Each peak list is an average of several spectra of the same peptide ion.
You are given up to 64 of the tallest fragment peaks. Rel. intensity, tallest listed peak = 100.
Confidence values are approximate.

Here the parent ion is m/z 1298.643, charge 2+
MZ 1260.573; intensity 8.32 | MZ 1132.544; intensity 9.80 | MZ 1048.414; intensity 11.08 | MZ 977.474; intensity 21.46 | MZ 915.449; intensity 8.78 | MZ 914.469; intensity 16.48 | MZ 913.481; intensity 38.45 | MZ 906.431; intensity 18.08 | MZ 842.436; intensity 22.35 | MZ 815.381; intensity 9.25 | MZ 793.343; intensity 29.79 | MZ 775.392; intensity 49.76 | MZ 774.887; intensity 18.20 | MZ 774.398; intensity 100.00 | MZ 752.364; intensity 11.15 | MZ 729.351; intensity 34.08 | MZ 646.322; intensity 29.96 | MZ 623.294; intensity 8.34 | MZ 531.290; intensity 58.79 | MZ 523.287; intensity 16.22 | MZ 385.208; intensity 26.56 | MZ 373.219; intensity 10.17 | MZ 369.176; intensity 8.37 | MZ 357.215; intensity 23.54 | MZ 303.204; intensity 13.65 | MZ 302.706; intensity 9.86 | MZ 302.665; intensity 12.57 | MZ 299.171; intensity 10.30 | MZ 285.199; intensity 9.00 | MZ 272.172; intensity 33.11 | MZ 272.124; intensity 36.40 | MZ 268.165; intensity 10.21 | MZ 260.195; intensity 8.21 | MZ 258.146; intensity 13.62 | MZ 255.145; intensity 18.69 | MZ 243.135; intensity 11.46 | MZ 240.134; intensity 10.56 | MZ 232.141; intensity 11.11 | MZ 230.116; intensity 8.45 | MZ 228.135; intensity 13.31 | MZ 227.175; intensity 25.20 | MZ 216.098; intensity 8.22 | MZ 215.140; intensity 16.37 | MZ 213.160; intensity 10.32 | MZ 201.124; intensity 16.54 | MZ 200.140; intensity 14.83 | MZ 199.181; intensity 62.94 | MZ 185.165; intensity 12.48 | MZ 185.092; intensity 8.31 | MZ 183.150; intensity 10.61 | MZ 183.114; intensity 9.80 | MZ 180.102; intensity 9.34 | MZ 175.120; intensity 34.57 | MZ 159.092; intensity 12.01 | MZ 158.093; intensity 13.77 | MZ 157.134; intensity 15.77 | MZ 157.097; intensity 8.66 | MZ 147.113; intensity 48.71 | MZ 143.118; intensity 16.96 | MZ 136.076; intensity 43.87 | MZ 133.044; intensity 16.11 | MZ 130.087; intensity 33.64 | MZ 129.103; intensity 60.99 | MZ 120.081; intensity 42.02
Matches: {"M(+15.99)GKIIGIDLGTTNSCVAIM(+15.99)DGTTPR": 0.90}
Calculated monoisotopic mass: 2595.2706 Da; Source protein: Chaperone protein DnaK (dnaK, P0A6Y8); Protein positions: 1-25; Species: Escherichia coli; Residues the ladder does not order: M1-K3, I4-V16, G21-T22
Peak labels:
* 175.120 = y1 +R
* 272.172 = y2 +P
* 373.219 = y3 +T
* 531.290 = y5 +GT
* 646.322 = y6 +D
* 793.343 = y7 +M(+15.99)
* 906.431 = y8 +I
* 977.474 = y9 +A
* 1132.544 = y22++
* 158.093 = y1-NH3
* 255.145 = y2-NH3
* 729.351 = y7-CH4SO
* 842.436 = y8-CH4SO
* 913.481 = y9-CH4SO
* 752.364 = b15-NH3++
* 914.469 = y9-CH4SO isotope

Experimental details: Sample: Escherichia coli. Acquired with HCD fragmentation.